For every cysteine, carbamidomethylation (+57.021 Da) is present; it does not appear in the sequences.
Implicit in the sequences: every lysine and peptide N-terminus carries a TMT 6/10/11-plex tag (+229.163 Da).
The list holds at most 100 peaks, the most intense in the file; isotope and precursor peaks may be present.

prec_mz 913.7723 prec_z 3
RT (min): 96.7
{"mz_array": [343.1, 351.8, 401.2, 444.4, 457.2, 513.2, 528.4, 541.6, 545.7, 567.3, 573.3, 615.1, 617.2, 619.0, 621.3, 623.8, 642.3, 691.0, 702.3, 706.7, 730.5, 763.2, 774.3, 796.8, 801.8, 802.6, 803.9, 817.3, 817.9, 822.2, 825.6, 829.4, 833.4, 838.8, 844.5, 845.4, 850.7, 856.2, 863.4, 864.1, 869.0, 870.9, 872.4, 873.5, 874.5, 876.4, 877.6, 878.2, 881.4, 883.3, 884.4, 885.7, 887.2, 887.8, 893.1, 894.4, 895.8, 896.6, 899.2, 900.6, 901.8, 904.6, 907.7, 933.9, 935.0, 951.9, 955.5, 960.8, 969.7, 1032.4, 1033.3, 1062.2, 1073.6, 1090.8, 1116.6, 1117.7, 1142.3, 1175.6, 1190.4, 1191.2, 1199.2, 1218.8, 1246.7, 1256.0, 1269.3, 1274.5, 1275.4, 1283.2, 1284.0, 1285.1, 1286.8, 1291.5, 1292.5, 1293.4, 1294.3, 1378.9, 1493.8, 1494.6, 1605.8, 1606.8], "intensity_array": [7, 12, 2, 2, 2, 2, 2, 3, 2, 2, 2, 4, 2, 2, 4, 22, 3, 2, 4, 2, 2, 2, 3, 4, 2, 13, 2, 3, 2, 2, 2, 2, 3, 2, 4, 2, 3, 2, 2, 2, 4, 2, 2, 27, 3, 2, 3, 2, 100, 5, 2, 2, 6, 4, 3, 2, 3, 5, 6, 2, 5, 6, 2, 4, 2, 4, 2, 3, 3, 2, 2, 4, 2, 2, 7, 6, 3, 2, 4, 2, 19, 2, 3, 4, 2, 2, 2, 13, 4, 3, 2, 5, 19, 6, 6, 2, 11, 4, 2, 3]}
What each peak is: y3 444.4, y4 573.3, y5^2 351.8, y7 904.6, y10 1246.7, y10^2 623.8, y14^2 885.7, y15^2 933.9, y16^2 969.7, y18^2 1062.2, y19^2 1142.3, y20^2 1199.2, b5 802.6, b6 873.5, b11 1493.8, b12 1606.8, b20^2 1283.2, y9-17 1116.6, b6 isotope 874.5, b11 isotope 1494.6
Leading candidate: INCGQAPFTCDLTQSDEELRR
Est. probability: 0.99
Modified residues: only the fixed ones | Chemical formula: C110[13C]4H184N33[15N]O40S2 | Calculated monoisotopic mass: 2738.2955 Da | Precursor mass error: -0.2 ppm | Matched intensity: 33% | Bonds covered: 13 of 20 | Protein: Hect e3 ubiquitin (PAPYR_5611, A0ABQ8UHC6) | Precursor neutral mass: 2738.295 Da

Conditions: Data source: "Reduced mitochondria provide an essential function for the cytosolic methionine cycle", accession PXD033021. organism=Paratrimastix pyriformis. The sample: material: cells; tmt channels: differential centrifugation subcellular fractions (LOPIT). The proteins had been digested by trypsin. The mass spectrometer used was Orbitrap Fusion, with CID as the fragmentation method. Expect fragment mass errors of up to 0.5 m/z.